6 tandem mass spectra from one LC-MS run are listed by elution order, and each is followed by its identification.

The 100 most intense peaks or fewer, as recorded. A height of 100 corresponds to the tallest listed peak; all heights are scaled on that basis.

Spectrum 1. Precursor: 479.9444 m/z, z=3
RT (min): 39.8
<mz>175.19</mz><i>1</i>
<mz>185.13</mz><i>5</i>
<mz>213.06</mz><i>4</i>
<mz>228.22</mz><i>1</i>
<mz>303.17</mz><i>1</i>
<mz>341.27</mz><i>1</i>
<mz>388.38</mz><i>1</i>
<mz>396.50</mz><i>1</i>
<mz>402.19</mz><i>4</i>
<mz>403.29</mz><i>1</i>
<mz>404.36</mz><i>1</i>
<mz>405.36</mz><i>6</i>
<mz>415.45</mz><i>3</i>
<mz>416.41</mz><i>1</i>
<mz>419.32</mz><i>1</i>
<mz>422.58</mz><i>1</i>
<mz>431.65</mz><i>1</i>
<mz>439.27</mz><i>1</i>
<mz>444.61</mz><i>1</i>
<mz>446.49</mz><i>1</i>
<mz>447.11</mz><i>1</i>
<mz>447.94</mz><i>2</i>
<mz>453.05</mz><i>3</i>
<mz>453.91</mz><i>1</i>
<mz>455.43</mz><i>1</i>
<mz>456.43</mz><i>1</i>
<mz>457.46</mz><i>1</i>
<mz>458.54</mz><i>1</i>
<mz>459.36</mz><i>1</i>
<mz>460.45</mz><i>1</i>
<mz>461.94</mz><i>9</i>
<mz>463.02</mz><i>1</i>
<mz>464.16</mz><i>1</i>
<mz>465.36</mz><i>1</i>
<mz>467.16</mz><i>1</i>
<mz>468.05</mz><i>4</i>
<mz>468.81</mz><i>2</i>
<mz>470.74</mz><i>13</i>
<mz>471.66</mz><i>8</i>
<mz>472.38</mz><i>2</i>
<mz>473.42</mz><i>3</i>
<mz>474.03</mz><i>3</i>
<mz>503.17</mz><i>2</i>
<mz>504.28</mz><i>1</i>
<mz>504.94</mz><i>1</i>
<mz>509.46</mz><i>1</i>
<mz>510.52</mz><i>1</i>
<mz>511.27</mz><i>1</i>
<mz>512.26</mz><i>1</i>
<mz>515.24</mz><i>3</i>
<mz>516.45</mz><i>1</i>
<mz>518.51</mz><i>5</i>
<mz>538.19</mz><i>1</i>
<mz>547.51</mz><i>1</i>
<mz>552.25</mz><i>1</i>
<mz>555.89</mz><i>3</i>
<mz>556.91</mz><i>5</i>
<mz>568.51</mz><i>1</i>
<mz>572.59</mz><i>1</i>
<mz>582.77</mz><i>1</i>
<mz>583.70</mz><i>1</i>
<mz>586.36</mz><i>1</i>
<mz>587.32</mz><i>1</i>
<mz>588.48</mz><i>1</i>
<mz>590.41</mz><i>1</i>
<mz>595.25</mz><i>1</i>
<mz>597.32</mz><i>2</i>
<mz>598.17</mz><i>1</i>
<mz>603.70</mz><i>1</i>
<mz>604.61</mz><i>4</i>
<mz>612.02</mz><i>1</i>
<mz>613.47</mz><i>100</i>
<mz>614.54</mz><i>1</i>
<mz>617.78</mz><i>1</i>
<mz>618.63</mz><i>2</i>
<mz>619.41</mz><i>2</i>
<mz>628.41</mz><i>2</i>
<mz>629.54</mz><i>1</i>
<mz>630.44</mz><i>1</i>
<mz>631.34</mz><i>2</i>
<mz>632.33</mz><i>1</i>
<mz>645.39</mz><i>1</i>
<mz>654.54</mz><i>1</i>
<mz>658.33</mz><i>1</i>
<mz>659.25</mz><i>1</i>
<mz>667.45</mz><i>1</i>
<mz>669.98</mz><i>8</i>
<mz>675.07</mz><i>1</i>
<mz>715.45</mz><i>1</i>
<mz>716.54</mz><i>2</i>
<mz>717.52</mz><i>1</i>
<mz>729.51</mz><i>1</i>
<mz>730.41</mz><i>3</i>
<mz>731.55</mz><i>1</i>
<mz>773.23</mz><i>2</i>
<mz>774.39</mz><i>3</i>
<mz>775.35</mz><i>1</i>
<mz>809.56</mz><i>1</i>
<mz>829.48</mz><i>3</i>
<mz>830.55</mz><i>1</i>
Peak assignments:
y4: 503.17
y5: 631.34
y6: 730.41
y9 2+: 556.91
y10 2+: 613.47
y11 2+: 669.98
b2: 213.06
a2: 185.13
y4 isotope: 504.28
y5 isotope: 632.33
y6 isotope: 731.55
Plausible peptides:
1. VLIRPEVQNNQK	99%
Modifications: none
Theoretical neutral mass: 1436.8100 Da
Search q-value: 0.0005

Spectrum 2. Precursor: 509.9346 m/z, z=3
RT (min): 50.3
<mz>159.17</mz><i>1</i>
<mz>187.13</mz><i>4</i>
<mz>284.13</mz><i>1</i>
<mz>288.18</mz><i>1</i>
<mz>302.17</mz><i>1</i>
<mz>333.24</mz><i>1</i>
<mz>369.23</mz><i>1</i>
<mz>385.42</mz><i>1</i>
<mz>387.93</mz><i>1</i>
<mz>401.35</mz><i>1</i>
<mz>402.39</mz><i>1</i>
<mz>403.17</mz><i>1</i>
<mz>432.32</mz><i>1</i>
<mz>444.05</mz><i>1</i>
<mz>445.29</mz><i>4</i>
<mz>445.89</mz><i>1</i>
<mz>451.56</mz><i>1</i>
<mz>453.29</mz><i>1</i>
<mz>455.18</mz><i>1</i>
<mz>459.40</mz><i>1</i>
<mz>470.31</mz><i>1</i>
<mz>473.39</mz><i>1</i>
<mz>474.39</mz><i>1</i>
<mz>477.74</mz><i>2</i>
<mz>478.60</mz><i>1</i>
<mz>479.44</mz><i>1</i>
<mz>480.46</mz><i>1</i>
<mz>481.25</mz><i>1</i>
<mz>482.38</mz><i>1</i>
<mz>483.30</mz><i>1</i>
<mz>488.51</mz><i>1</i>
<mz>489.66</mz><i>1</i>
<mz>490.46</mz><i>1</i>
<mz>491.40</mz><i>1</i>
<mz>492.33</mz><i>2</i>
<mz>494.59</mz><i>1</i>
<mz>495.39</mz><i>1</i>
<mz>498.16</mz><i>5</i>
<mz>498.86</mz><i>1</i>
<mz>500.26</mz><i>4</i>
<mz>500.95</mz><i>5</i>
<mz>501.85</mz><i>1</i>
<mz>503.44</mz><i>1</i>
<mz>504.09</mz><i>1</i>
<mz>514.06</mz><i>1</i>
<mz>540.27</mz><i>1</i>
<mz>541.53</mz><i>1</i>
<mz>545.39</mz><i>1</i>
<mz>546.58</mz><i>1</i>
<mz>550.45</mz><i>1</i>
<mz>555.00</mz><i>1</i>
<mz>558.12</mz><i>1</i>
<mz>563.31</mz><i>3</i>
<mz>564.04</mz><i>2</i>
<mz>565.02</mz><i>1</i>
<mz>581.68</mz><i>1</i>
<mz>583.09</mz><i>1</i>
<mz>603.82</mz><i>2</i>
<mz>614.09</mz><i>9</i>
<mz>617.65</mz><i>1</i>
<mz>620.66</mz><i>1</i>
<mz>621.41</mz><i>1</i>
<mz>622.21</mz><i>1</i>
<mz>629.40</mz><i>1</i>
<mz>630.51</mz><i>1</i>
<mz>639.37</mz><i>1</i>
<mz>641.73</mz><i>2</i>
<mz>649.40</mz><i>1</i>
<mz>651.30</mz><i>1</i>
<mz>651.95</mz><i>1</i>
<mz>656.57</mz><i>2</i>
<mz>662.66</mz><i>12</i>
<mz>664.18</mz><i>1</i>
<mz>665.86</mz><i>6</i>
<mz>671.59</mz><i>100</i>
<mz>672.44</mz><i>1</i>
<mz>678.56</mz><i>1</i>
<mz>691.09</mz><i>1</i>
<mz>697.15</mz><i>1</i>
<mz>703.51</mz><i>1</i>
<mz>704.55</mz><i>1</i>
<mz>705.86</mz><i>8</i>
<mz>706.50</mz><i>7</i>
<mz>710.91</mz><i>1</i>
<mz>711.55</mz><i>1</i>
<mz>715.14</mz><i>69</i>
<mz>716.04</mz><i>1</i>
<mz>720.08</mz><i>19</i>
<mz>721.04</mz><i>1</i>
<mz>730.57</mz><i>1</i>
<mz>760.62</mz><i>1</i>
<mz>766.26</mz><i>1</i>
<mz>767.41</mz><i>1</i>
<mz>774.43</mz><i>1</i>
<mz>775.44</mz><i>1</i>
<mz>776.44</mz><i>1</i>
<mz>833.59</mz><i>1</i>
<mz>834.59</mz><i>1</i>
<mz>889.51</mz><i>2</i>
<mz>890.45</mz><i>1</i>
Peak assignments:
y7: 889.51
y7 2+: 445.29
y9 2+: 563.31
y10 2+: 614.09
y11 2+: 671.59
y12 2+: 715.14
b2: 187.13
y11-H2O 2+: 662.66
y12-H2O 2+: 705.86
y7 isotope: 890.45
Plausible peptides:
1. VSDTVHPNNYLIR	99%
Modifications: none
Theoretical neutral mass: 1526.7841 Da
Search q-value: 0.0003

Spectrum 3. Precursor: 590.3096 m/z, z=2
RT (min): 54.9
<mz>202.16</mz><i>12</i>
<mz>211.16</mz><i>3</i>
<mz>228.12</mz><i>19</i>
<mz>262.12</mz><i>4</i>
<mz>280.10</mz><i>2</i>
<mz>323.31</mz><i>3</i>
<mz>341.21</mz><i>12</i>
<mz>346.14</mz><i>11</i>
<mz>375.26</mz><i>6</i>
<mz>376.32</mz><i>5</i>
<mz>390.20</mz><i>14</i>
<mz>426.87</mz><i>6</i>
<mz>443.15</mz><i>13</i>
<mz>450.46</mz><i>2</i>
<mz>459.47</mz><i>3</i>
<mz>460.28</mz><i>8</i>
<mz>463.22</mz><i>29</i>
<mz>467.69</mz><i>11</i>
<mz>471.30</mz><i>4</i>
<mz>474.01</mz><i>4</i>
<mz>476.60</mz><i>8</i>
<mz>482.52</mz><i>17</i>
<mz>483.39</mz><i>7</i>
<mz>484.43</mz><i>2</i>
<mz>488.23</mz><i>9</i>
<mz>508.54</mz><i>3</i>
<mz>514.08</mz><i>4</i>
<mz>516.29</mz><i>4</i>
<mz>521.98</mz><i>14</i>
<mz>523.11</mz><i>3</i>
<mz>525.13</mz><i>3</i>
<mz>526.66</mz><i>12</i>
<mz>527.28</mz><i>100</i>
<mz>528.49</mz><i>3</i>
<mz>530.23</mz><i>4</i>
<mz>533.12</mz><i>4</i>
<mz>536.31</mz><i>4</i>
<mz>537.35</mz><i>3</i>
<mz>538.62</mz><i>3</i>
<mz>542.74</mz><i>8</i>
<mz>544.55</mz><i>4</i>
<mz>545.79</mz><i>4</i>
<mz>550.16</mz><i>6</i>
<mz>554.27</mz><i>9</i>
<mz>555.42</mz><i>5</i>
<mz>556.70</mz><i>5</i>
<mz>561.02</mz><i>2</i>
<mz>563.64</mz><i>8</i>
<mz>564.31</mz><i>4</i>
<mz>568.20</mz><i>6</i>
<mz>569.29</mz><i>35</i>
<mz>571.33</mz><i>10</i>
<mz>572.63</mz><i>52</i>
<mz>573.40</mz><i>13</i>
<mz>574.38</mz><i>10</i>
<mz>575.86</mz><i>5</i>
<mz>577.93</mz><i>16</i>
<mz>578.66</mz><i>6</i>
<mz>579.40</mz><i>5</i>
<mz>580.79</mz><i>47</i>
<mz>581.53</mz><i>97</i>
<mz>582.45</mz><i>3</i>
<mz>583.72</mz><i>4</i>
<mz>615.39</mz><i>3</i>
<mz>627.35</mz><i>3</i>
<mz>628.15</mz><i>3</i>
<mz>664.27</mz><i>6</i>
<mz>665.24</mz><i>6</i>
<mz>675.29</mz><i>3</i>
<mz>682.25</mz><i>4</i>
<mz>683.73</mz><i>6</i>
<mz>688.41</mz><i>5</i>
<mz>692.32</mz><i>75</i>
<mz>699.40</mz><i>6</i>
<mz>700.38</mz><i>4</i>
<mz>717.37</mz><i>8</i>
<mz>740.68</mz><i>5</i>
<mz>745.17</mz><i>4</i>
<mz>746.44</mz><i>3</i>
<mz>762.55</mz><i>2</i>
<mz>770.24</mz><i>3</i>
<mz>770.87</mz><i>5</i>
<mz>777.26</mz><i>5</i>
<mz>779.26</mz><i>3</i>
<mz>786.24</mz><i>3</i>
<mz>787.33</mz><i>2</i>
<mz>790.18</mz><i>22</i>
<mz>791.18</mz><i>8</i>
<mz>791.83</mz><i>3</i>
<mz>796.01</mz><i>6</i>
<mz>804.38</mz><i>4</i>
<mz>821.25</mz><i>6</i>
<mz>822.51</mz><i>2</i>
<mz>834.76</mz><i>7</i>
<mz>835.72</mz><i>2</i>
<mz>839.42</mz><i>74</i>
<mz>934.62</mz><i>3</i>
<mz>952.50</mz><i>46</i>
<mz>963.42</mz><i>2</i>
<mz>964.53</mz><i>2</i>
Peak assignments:
y2: 262.12
y4: 463.22
y6: 692.32
y7: 839.42
y8: 952.50
b2: 228.12
b3: 341.21
b4: 488.23
b6: 717.37
b7: 804.38
y6-NH3: 675.29
y8-H2O 2+: 467.69
b2-NH3: 211.16
b4-NH3: 471.30
b5-H2O: 571.33
b6-H2O: 699.40
a4: 460.28
parent-H2O 2+: 581.53
Plausible peptides:
1. LNLFTQSNSR	99%
Modifications: none
Theoretical neutral mass: 1178.6044 Da
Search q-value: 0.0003

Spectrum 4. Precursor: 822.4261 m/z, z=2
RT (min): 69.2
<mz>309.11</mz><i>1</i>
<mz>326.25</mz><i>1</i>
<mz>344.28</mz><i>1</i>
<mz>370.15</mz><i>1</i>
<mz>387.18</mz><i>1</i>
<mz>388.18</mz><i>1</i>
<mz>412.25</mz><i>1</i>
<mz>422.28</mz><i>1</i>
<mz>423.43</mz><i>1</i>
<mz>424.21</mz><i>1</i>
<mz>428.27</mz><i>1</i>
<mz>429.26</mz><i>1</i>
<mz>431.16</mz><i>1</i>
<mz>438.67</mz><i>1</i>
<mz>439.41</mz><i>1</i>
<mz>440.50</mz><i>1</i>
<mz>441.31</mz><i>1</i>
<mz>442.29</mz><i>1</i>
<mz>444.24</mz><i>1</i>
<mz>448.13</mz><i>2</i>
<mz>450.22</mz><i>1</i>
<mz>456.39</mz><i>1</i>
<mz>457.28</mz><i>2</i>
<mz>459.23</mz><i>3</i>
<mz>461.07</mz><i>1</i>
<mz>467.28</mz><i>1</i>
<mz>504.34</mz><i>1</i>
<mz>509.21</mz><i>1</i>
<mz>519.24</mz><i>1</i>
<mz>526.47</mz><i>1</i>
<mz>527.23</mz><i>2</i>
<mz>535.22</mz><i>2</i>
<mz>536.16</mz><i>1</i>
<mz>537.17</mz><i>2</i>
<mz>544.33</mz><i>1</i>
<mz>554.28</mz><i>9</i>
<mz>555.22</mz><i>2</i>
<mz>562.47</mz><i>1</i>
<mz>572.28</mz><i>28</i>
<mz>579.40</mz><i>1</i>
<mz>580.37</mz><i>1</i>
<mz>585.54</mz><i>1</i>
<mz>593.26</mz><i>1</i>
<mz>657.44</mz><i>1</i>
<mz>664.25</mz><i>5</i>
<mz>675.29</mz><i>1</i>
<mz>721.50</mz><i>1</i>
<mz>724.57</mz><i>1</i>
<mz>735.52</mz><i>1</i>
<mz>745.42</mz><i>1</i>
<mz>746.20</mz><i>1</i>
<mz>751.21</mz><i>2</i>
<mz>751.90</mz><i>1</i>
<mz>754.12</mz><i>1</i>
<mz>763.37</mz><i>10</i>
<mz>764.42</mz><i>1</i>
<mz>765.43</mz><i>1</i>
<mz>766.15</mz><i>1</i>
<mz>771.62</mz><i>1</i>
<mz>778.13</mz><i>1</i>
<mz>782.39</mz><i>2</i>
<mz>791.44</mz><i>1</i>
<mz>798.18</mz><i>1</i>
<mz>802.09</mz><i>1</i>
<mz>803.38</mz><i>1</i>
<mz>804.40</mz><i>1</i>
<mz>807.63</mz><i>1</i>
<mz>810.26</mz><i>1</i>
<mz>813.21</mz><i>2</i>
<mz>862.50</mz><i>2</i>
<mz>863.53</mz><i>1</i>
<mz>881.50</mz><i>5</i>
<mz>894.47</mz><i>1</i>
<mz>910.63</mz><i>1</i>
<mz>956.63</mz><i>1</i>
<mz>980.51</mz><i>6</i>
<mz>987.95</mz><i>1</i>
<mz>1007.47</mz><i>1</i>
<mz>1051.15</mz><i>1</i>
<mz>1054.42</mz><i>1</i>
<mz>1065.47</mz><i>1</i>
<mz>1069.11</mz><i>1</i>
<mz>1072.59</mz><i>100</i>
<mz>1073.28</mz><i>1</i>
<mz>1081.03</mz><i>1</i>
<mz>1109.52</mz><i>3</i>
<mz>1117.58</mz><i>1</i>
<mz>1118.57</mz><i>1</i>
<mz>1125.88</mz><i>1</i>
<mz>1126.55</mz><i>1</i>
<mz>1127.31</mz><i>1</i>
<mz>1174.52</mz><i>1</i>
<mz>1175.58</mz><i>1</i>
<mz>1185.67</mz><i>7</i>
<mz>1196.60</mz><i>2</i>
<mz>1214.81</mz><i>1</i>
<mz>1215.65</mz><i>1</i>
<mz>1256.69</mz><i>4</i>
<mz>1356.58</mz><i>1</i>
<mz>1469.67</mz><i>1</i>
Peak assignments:
y4: 535.22
y5: 664.25
y6: 763.37
y7: 862.50
y9: 1072.59
y10: 1185.67
y11: 1256.69
b5: 459.23
b6: 572.28
b9: 881.50
b10: 980.51
b11: 1109.52
b6-H2O: 554.28
y4 isotope: 536.16
Plausible peptides:
1. DSGQAIPLVVESC[+57.0215]IR	99%
Modifications: carbamidomethylation on C13
Theoretical neutral mass: 1642.8349 Da
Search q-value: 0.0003

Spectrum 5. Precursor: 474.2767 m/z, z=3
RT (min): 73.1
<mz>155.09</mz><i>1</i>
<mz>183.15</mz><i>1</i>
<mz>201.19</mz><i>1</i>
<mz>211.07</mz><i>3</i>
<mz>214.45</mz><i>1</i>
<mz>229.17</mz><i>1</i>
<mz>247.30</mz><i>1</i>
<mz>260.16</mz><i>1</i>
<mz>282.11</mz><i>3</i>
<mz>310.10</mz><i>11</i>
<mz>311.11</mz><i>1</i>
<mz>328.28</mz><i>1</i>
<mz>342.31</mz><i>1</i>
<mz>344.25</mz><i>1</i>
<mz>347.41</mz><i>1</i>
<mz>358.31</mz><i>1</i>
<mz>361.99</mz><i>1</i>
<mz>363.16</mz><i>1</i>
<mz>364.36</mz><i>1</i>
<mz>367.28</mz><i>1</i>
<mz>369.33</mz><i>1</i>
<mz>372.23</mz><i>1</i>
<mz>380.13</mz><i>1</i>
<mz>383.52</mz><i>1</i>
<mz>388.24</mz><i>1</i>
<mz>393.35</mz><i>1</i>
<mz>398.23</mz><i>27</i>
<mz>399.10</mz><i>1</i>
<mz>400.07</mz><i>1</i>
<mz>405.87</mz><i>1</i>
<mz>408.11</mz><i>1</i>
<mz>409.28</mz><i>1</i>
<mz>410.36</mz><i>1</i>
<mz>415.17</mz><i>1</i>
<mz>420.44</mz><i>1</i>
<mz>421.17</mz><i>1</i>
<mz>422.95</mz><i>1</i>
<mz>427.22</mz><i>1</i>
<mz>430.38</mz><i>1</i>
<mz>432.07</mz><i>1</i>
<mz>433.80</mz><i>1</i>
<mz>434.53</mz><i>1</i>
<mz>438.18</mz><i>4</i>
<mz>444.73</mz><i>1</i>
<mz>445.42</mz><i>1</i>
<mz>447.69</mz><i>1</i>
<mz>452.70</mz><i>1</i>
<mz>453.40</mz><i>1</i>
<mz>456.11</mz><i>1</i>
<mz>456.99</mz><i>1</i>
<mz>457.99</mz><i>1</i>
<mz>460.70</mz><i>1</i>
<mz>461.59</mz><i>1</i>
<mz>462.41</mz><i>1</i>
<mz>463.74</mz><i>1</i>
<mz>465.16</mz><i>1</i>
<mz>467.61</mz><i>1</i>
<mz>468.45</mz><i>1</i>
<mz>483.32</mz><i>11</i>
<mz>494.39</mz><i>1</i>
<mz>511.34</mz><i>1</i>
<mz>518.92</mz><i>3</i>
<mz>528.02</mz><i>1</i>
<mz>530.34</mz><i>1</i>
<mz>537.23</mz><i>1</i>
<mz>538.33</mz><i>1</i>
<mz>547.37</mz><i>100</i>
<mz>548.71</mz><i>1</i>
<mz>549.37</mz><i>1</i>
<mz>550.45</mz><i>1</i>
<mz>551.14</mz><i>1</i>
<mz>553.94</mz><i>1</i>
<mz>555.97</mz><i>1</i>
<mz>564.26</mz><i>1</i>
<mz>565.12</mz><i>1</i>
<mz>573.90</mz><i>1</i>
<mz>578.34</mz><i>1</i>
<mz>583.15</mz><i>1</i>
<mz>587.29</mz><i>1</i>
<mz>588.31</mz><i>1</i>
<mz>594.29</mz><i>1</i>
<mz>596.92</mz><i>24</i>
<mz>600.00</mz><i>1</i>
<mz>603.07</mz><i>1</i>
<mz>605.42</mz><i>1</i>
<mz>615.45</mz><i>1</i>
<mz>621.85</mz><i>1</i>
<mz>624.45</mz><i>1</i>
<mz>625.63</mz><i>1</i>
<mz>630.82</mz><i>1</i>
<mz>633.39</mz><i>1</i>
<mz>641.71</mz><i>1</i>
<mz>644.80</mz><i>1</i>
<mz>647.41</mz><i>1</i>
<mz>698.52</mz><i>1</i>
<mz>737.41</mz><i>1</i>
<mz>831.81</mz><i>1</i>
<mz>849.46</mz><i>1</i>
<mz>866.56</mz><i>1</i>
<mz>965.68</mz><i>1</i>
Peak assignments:
y3: 398.23
y8 2+: 483.32
y9 2+: 518.92
y10 2+: 547.37
y11 2+: 596.92
b2-H2O: 211.07
b3-H2O: 310.10
b5-H2O: 438.18
y3 isotope: 399.10
Plausible peptides:
1. EVVGAVELLLNHK	99%
Modifications: none
Theoretical neutral mass: 1419.8086 Da
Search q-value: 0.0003

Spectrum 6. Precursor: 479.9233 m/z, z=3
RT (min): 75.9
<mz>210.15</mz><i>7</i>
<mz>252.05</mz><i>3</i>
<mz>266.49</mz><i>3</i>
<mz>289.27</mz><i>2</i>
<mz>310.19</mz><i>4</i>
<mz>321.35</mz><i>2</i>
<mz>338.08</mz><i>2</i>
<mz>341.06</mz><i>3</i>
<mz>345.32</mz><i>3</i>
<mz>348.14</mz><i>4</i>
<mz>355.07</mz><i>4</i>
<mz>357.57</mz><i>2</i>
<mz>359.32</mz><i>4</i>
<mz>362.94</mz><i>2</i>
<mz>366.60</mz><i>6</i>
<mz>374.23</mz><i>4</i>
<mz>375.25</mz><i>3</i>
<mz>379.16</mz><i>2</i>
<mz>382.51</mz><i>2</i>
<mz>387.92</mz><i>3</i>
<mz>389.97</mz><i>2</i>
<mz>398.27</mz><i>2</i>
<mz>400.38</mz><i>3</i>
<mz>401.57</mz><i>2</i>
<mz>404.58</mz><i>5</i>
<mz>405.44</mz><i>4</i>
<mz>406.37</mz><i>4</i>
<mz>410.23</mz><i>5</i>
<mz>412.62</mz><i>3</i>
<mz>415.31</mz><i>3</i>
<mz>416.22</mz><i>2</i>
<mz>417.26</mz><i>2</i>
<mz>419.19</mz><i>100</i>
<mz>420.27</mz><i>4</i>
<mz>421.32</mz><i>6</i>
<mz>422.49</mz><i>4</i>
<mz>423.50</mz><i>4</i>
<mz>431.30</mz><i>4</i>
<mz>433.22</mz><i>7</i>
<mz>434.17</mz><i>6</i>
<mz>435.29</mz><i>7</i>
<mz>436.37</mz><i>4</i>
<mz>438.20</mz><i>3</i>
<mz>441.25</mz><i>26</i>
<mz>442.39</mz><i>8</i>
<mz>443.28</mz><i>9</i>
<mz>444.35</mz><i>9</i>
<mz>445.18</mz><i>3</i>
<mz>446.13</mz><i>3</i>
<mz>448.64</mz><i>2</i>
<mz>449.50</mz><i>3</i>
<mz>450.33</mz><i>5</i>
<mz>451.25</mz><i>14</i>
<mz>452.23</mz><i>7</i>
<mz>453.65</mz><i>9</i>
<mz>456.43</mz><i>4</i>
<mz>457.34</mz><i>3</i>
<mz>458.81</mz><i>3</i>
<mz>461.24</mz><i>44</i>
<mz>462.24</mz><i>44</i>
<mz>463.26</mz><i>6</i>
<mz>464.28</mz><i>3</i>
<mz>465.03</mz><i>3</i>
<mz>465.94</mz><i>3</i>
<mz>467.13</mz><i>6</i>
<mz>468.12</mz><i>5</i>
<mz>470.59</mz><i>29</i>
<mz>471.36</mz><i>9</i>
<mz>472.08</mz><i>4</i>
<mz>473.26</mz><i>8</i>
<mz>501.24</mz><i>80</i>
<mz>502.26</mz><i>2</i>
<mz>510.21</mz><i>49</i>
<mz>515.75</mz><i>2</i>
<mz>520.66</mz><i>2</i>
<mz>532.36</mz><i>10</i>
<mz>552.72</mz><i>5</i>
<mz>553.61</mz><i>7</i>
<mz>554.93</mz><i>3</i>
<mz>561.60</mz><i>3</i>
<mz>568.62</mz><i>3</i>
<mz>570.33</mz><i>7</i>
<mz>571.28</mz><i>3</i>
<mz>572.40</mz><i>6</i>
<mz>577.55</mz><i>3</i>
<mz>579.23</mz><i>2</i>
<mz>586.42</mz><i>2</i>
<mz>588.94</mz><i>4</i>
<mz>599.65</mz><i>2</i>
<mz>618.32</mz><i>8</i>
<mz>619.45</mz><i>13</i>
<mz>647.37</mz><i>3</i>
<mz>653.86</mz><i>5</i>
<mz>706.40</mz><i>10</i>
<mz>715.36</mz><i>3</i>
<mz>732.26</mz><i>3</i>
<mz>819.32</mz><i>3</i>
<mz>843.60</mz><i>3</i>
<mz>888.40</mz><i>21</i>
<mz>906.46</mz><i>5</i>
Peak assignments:
y3: 419.19
y4: 532.36
y5: 619.45
b6: 706.40
b8: 906.46
b8 2+: 453.65
b9 2+: 510.21
b8-H2O: 888.40
b9-H2O 2+: 501.24
y3 isotope: 420.27
Plausible peptides:
1. IANMFELSLPFR	99%
Modifications: none
Theoretical neutral mass: 1436.7486 Da
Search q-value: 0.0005

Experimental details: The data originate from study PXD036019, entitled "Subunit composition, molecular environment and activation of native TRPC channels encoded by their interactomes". Species in the dataset: Mus musculus and Rattus norvegicus. The sample: material: brain plasma membrane-enriched fraction; extract: solubilised in ComplexioLyte CL-91. Proteins were cut into peptides with trypsin. Fragment m/z values are accurate only to about 0.5.